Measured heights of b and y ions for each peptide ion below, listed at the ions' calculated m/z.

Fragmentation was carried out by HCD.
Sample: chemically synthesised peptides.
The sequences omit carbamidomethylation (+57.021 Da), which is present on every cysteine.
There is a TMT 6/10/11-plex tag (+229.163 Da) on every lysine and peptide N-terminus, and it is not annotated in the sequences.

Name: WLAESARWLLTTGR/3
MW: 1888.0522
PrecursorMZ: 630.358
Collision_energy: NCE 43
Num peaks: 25
175.119 100 y1
232.140 15 y2
333.188 29 y3
416.250 72 b1
434.236 60 y4
501.796 4 y8 2+
522.295 35 b7 2+
529.334 65 b2
537.314 9 y9 2+
547.320 67 y5
580.830 39 y10 2+
600.371 54 b3
615.335 22 b8 2+
645.352 6 y11 2+
660.404 51 y6
671.877 26 b9 2+
680.870 9 y12 2+
728.419 18 b10 2+
729.413 63 b4
737.412 17 y13 2+
816.445 24 b5
829.467 9 b12 2+
846.483 47 y7
857.978 13 b13 2+
887.482 10 b6

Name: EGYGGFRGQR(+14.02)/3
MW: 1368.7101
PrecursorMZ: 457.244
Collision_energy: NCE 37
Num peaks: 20
189.135 68 y1
265.662 4 y4 2+
317.193 8 y2
359.213 26 b1
367.706 5 y6 2+
374.215 88 y3
396.217 9 y7 2+
416.234 100 b2
477.749 6 y8 2+
498.759 15 b7 2+
506.260 70 y9 2+
527.269 6 b8 2+
579.298 37 b3
591.299 20 b9 2+
636.319 31 b4
693.341 51 b5
791.427 1 y7
840.409 9 b6
1011.512 1 y9
1181.590 1 b9

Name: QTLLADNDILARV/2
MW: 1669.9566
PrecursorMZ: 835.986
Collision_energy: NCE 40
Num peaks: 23
118.086 4 y1
274.187 9 y2
345.224 11 y3
358.229 88 b1
458.309 15 y4
459.276 64 b2
571.393 100 y5
572.361 74 b3
685.445 57 b4
756.482 22 b5
777.446 7 b12 2+
800.462 68 y7
871.509 31 b6
915.489 8 y8
985.552 4 b7
986.527 15 y9
1099.611 15 y10
1100.578 58 b8
1212.695 10 y11
1213.663 12 b9
1313.742 14 y12
1326.747 2 b10
1397.784 3 b11

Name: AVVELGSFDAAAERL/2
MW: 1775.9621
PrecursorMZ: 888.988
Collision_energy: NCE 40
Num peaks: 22
288.203 22 y2
301.207 100 b1
400.276 71 b2
417.246 3 y3
488.283 4 y4
499.344 32 b3
559.320 4 y5
628.387 45 b4
630.357 57 y6
741.471 11 b5
745.384 3 y7
798.492 9 b6
885.524 7 b7
892.452 1 y8
979.484 2 y9
1036.506 10 y10
1147.620 6 b9
1149.590 7 y11
1218.657 2 b10
1278.632 4 y12
1377.701 4 y13
1476.769 3 y14